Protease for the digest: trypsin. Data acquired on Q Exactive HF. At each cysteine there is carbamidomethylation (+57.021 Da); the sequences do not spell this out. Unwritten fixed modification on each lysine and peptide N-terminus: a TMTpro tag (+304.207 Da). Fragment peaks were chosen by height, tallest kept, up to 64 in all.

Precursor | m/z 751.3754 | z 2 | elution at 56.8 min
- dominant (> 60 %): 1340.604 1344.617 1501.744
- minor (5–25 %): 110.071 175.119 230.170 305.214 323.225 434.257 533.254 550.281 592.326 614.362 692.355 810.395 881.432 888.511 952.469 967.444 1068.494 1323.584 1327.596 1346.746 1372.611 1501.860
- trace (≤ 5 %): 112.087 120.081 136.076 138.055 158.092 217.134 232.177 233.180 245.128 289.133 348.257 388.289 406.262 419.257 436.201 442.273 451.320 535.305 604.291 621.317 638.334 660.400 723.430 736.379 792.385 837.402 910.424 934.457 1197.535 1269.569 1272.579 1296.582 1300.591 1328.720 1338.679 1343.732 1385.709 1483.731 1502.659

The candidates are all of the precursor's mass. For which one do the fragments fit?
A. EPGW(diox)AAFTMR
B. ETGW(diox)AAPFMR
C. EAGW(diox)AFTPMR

The peptide is ETGW(diox)AAPFMR (B).

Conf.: 90%
Fragment ions: 175.119 (y1) | 550.281 (y4) | 621.317 (y5) | 692.355 (y6) | 910.424 (y7) | 967.444 (y8) | 1068.494 (y9) | 434.257 (b1) | 535.305 (b2) | 592.326 (b3) | 810.395 (b4) | 881.432 (b5) | 952.469 (b6) | 158.092 (y1-NH3) | 289.133 (y2-NH3) | 436.201 (y3-NH3) | 533.254 (y4-NH3) | 604.291 (y5-NH3) | 792.385 (b4-H2O) | 934.457 (b6-H2O) | 406.262 (a1) | 1501.744 (p) | 112.087 (imm(R-NH3)) | 120.081 (imm(F)) | 305.214 (tag ion)